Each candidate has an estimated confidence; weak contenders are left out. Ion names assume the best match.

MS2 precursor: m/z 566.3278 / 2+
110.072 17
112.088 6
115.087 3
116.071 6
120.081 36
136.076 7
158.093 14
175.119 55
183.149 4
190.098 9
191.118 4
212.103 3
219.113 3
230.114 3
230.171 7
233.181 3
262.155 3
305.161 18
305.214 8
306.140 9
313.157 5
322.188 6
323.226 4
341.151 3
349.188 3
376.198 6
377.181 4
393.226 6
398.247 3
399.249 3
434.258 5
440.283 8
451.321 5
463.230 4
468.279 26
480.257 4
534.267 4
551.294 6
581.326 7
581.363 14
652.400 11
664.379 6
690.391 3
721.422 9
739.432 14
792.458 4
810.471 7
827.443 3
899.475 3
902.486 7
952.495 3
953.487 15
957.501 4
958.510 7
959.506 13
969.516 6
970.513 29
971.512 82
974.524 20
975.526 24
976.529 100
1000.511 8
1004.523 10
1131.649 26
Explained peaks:
175.12 → y1
322.19 → y2
393.23 → y3
480.26 → y4
551.29 → y5
664.38 → y6
468.28 → b1
581.36 → b2
652.40 → b3
739.43 → b4
810.47 → b5
158.09 → y1-NH3
305.16 → y2-NH3
376.20 → y3-NH3
463.23 → y4-NH3
534.27 → y5-NH3
721.42 → b4-H2O
792.46 → b5-H2O
440.28 → a1
1131.65 → precursor
212.10 → int. ASA-H2O
230.11 → int. ASA
377.18 → int. ASAF
112.09 → immonium R-NH3
120.08 → immonium F
136.08 → immonium Y
305.21 → tag ion
Proposed sequence: (+304.21)-YIASAFR (99%)
Modified residues: a TMTpro tag on the N-terminus
Precursor error: +0.1 ppm
Explained intensity: 42%
Backbone bonds with an ion: 6 of 6
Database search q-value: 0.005
Precursor neutral mass: 1130.641 Da
Specificity: one end was not made by the enzyme
Order not shown by the fragments: none

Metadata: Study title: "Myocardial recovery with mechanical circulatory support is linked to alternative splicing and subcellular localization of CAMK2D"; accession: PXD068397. The biological source of the sample is Homo sapiens. The study seeks molecular signatures of myocardial recovery (reverse remodeling) after left ventricular assist device support in heart failure. Paired pre- and post-LVAD myocardial samples from responders and non-responders, plus non-failing control hearts, were profiled by RNA-seq and TMT proteomics and phosphoproteomics, with follow-up in rodent cardiomyocytes and engineered heart tissues. The proteins had been digested by trypsin. These spectra were measured on Q Exactive HF-X. Fragments with a clear isotope pattern were recalculated as singly charged ions.